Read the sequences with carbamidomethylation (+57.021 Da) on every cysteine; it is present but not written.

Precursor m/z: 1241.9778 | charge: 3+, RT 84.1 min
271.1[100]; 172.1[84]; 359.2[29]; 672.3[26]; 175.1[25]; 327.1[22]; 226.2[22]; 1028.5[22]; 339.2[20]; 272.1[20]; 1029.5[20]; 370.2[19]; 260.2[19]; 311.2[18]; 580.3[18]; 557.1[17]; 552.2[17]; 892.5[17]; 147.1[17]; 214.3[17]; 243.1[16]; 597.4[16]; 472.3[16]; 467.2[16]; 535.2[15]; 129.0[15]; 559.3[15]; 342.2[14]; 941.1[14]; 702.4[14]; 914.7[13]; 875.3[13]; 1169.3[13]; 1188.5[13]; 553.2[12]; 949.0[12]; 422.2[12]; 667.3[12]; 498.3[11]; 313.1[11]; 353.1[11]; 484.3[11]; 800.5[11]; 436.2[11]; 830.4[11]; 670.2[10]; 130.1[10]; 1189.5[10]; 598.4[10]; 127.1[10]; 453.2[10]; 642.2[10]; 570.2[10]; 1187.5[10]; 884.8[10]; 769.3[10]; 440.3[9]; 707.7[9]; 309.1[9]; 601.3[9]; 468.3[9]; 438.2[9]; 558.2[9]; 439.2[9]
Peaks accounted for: 147.1: y1 +K; 260.2: y2 +L; 359.2: y3 +V; 472.3: y4 +I; 601.3: y5 +E; 702.4: y6 +T; 1028.5: y9 +PTQ; 1188.5: y10 +C; 914.7: y17++; 172.1: b2 +GN; 271.1: b3 +V; 370.2: b4 +V; 484.3: b5 +N; 597.4: b6 +L; 892.5: b17++; 949.0: b18++ +L; 467.2: b5-NH3; 580.3: b6-NH3; 667.3: b7-NH3; 243.1: a3 or y2-NH3; 342.2: y3-NH3 or a4; 830.4: y7 or y15++; 1189.5: y10 M+1
ID: GNVVNLSLGFSHPVD[-18.0106]HQLPAGITAECPTQTEIVLK
Posterior probability: 20%
Close rivals: GNVVNLSLGFS[-18.0106]HPVDHQLPAGITAECPTQTEIVLK [15%]; something unlisted [65%]
Measured neutral mass: 3722.912 Da

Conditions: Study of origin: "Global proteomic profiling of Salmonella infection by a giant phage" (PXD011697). Sample from Salmonella phage SPN3US. Sample conditions: material: cells; medium: M9CA medium with glucose. The digest was prepared with trypsin. Acquisition instrument: Orbitrap Fusion Lumos. Fragment tolerance: 0.5 m/z.